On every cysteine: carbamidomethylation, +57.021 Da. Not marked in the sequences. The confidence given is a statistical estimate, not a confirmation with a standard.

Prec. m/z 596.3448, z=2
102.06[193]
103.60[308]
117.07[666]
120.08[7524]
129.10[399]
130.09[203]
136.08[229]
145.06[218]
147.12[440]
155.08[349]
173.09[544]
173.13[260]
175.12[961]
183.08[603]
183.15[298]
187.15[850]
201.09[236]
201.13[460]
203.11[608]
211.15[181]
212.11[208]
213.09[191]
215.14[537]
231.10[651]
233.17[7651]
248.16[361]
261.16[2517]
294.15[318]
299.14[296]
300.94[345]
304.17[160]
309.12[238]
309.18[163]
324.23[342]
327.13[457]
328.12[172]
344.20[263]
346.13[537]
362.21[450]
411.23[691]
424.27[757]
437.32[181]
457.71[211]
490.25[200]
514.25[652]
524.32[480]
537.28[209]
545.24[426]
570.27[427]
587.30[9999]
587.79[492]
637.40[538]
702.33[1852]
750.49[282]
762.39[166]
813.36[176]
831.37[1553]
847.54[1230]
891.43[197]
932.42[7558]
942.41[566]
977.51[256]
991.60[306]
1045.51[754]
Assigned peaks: 147.12: y1 | 248.16: y2 | 411.23: y3 | 524.32: y4 | 637.40: y5 | 750.49: y6 | 847.54: y7 | 424.27: y7++ | 991.60: y9 | 201.09: b2 | 129.10: y1-H2O | 130.09: y1-NH3 | 183.08: b2-H2O | 327.13: b4-H2O | 537.28: b6-H2O | 102.06: a1 | 173.09: a2 | 136.08: imm(Y)
Match: EAGSPLLIYTK (confidence 90%)
Mods: none; Precursor mass error: +17.1 ppm; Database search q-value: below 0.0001; Precursor neutral mass: 1190.675 Da; Residues whose order the peaks leave open: E1-A2, G3-S4
Probably mixed in: FLTEDPWER, 2+, precursor 596.79. Ions: 175.12: y1 | 261.16: b2 | 304.17: y2 | 362.21: b3 | 490.25: y3 | 587.30: y4 | 702.33: y5 | 831.37: y6 | 932.42: y7 | 1045.51: y8

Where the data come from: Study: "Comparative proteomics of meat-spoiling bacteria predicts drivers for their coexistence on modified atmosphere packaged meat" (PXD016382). The sample: material: bacterial cells; medium: meat simulation medium; time: exponential growth phase. The digesting enzyme was trypsin. The fragmentation method was HCD, and the measurements were made on Q Exactive HF-X.